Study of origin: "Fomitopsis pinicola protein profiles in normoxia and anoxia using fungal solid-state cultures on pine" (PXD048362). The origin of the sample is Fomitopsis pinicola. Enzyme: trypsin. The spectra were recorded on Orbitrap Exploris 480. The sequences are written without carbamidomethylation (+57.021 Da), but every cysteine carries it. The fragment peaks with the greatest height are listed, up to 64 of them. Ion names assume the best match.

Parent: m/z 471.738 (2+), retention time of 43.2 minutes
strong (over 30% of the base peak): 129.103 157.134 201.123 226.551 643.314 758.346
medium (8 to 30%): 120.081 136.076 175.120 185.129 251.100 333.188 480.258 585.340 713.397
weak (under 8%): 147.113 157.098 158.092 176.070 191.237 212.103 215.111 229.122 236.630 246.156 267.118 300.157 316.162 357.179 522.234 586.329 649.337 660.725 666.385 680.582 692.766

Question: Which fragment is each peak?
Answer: imm F = 120.081, imm Y = 136.076, a2 = 157.134, y1-NH3 = 158.092, y1 = 175.120, b2 = 185.129, y2-NH3 = 215.111, b3 = 300.157, y3-NH3 = 316.162, y3 = 333.188, y4 = 480.258, y5 = 643.314, y6 = 758.346

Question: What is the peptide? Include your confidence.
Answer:
- AIDYFTGR (99%)

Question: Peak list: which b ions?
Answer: b2 and b3.

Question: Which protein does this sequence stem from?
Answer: NAP-domain-containing protein (DAEQUDRAFT_727873, A0A165PQJ7, Daedalea quercina), residues 341 to 348 (other genes whose proteins hold it: 1).

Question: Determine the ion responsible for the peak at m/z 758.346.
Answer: Assignment for m/z 758.346: y6, i.e. the last 6 residues (DYFTGR), charge 1+.